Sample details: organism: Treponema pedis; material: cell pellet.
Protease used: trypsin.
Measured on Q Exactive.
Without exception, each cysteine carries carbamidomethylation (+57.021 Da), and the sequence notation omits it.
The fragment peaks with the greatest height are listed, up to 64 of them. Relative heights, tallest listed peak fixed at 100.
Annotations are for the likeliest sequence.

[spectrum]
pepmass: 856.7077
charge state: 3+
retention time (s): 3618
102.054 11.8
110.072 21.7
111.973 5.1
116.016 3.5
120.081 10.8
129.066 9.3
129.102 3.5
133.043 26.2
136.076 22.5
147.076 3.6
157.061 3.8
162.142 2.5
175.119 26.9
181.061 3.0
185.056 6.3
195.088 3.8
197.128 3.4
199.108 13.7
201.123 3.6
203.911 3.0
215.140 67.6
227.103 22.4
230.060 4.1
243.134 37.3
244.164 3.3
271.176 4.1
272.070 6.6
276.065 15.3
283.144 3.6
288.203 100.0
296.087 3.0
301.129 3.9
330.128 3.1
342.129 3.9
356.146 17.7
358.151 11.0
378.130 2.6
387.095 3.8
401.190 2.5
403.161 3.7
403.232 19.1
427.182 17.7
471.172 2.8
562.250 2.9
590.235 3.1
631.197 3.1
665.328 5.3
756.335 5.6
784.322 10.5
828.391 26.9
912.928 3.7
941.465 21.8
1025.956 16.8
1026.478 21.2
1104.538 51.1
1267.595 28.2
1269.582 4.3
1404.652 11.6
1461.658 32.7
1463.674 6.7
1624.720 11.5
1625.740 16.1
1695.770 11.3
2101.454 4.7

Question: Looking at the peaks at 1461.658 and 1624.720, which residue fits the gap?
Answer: A gap of 163.062 fits tyrosine (Y), residue mass 163.063.

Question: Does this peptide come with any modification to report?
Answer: No modifications to list.

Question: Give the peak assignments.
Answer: 175.119 (y1 +R) | 288.203 (y2 +L) | 403.232 (y3 +D) | 665.328 (y5 +FD) | 828.391 (y6 +Y) | 941.465 (y7 +I) | 1104.538 (y8 +Y) | 1267.595 (y9 +Y) | 1404.652 (y10 +H) | 1461.658 (y11 +G) | 1624.720 (y12 +Y) | 1695.770 (y13 +A) | 912.928 (y14(2+) +E) | 1025.956 (y16(2+) +PE) | 243.134 (b2 +IE) | 403.161 (b3 +C) | 271.176 (y2-NH3) | 215.140 (a2) | 195.088 (GH internal) | 199.108 (PE-CO internal) | 227.103 (PE internal) | 276.065 (CD internal) | 301.129 (HY internal) | 330.128 (EEA internal) | 342.129 (DPE internal) | 356.146 (PEE internal) | 358.151 (YGH internal) | 378.130 (FDD internal) | 427.182 (PEEA internal) | 471.172 (DPEE internal) | 102.054 (Imm-E) | 110.072 (Imm-H) | 120.081 (Imm-F) | 133.043 (Imm-C(cam)) | 136.076 (Imm-Y)

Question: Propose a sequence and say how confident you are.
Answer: IECDPEEAYGHYYIYFDDLR
Estimated confidence: 99%

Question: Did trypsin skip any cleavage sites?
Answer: Zero missed sites.

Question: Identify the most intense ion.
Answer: The peak at m/z 288.203 is y2: the last 2 residues (LR), charge 1+.

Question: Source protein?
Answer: Flagellar filament outer layer protein FlaA (TPE_2526, S6A1Z4, Treponema pedis), residues 212 to 231.

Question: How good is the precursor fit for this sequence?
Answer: Since the calculated m/z is 856.7056, the error works out to +2.4 ppm.